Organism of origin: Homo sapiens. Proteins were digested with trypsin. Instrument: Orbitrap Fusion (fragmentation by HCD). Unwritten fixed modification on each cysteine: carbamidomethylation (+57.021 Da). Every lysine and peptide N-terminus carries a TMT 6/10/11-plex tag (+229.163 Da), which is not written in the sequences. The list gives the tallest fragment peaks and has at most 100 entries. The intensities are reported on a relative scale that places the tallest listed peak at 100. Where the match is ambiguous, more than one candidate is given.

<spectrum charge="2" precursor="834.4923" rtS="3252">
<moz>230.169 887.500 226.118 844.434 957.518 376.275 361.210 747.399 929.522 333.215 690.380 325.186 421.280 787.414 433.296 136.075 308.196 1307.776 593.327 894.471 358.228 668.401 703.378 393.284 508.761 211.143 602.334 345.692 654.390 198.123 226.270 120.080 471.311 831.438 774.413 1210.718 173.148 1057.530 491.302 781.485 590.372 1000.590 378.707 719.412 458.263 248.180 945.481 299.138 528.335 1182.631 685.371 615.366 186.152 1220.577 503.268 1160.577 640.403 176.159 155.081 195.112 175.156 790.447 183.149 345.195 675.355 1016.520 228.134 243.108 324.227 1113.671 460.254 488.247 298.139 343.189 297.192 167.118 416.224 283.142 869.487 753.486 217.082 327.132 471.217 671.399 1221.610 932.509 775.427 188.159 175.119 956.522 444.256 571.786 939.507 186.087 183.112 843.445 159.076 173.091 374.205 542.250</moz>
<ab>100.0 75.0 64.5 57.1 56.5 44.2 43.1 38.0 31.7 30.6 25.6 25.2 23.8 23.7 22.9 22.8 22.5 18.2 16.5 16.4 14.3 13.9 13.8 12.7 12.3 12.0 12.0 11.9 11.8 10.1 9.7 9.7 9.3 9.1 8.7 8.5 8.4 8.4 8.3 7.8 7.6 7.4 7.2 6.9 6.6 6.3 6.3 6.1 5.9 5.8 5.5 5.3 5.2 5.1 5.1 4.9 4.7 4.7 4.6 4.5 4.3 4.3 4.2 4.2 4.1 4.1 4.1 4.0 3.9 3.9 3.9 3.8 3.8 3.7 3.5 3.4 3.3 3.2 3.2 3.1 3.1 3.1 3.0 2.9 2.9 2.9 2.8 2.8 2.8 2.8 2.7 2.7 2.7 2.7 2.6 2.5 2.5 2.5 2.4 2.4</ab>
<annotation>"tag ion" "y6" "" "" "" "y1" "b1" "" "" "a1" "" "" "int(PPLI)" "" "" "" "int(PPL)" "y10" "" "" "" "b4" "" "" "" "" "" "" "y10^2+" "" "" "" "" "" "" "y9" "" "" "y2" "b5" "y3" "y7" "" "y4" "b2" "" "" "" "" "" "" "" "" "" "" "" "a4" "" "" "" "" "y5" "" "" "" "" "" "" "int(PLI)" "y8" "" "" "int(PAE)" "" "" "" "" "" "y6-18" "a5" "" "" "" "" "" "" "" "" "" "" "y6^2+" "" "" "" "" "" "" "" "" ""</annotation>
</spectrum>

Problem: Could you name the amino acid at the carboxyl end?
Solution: That is lysine (K).

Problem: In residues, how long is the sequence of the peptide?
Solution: Length: 11 residues.

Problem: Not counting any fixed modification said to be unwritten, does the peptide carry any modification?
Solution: None to report.

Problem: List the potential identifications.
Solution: MPPLIPAEVDK
Probability: 99%

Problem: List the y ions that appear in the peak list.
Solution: y1, y2, y3, y4, y5, y6, y7, y8, y9 and y10.

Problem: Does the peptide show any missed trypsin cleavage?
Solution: Missed cleavages: none.